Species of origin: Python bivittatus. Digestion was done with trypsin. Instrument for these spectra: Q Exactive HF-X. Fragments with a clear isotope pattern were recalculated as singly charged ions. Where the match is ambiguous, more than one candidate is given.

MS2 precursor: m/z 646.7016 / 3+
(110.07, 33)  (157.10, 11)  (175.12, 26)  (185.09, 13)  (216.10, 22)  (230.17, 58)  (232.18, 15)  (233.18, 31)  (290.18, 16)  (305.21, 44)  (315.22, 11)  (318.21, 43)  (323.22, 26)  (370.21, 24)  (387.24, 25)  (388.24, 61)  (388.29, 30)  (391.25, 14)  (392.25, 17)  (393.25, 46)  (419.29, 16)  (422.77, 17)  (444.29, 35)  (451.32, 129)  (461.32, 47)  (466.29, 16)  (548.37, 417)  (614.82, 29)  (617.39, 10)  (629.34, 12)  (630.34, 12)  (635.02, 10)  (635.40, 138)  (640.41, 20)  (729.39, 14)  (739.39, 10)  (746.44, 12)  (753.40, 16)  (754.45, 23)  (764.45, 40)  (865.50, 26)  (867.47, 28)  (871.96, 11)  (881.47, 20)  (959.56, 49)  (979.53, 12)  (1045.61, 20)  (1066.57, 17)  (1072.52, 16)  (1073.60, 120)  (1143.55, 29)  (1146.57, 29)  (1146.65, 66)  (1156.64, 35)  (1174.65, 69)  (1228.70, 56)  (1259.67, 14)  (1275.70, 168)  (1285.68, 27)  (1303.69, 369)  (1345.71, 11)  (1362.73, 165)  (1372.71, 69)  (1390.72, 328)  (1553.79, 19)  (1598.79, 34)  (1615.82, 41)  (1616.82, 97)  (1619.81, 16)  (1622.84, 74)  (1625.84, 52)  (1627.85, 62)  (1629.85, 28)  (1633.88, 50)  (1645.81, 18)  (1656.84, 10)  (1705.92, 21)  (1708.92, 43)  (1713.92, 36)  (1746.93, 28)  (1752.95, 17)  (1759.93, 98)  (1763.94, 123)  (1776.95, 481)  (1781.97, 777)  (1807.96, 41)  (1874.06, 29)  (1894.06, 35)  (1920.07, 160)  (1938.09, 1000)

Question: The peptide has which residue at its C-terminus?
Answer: It is lysine (K).

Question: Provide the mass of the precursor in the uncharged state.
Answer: The value is 1937.083 Da, the product of (m/z − 1.00728) and 3.

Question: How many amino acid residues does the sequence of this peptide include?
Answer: 12 residues.

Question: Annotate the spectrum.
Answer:
451.32 y1 +K(tmtpro)
548.37 y2 +P
635.40 y3 +S
318.21 y3(2+)
764.45 y4 +E
865.50 y5 +T
979.53 y6 +N
1066.57 y7 +S
739.39 y11(2+)
461.32 b1 +(tmtpro)-R
959.56 b6
1073.60 b7 +N
1174.65 b8 +T
1303.69 b9 +E
1390.72 b10 +S
617.39 y3-18
746.44 y4-18
1362.73 y10-18
640.41 b3-17
754.45 b4-17
1156.64 b8-18
1285.68 b9-18
1372.71 b10-18
1045.61 a7
1146.65 a8
1275.70 a9
1938.09 prec
305.21 tag ion

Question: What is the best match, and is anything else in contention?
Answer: (tmtpro)-RPVNTSNTESPK(tmtpro)
Match probability: 99%
Other possibilities: n/a

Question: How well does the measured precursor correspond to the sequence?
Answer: By calculation the m/z is 646.7015, which means an error of +0.1 ppm.